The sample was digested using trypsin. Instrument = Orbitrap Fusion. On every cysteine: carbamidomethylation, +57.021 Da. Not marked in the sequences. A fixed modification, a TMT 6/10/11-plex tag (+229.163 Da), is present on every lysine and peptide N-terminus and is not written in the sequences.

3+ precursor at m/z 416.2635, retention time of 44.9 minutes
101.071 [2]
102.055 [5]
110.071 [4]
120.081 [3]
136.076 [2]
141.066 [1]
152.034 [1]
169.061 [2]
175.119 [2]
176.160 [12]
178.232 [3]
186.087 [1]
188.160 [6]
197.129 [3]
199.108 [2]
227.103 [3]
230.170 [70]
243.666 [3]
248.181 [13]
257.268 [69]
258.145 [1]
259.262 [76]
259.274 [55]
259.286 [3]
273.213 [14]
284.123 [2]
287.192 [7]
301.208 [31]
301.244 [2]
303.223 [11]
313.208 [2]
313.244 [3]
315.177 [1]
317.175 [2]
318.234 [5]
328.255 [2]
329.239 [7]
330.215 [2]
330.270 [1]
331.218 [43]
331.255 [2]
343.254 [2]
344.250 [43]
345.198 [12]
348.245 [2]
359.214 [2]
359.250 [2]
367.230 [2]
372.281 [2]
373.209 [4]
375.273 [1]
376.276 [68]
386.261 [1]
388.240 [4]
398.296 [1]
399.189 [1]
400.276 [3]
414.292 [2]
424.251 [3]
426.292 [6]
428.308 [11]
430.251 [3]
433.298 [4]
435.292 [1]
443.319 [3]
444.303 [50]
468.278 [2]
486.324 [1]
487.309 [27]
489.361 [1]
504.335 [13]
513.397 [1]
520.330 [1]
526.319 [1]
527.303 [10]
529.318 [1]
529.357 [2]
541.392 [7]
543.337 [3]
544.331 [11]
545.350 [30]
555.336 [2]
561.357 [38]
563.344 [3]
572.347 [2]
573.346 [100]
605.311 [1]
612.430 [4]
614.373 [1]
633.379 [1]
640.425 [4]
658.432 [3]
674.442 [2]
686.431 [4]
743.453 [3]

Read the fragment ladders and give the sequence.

For precursor m/z 416.2635 and charge 3+: neutral mass 1245.769 Da.

y ions: C-terminus first, starting mass water plus a proton (19.018):
y1 376.276: +357.258 = K(+229.16)
y2 504.335: +128.059 = Q
y3 561.357: +57.022 = G
y4 674.442: +113.085 = L/I
From the end of the y ladder to the whole peptide (MH+): 572.33 = a gap, not read here

The b series is read from the N-terminus and starts from a proton (1.007):
b1 331.218: +330.211 = T with the terminal +229.16
b2 444.303: +113.085 = L/I
b3 573.346: +129.043 = E
b4 686.431: +113.085 = L/I
b5 743.453: +57.022 = G
Whole peptide (MH+, less water) minus the last b ion: 485.31 = a mass that would fit K(+229.16) + Q

Spectrum assigned to TIEIGQK (calc. 1245.770 Da). The ladders do not distinguish L from I.

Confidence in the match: 0.99
Peak labels: 101.071 is imm Q; 102.055 is imm E; 186.087 is internal GQ; 230.170 is tag ion; 303.223 is a1; 331.218 is b1; 359.250 is y1-NH3; 376.276 is y1; 426.292 is b2-H2O; 444.303 is b2; 486.324 is y2-H2O; 487.309 is y2-NH3; 504.335 is y2; 544.331 is y3-NH3; 545.350 is a3; 555.336 is b3-H2O; 561.357 is y3; 573.346 is b3; 658.432 is a4; 674.442 is y4; 686.431 is b4; 743.453 is b5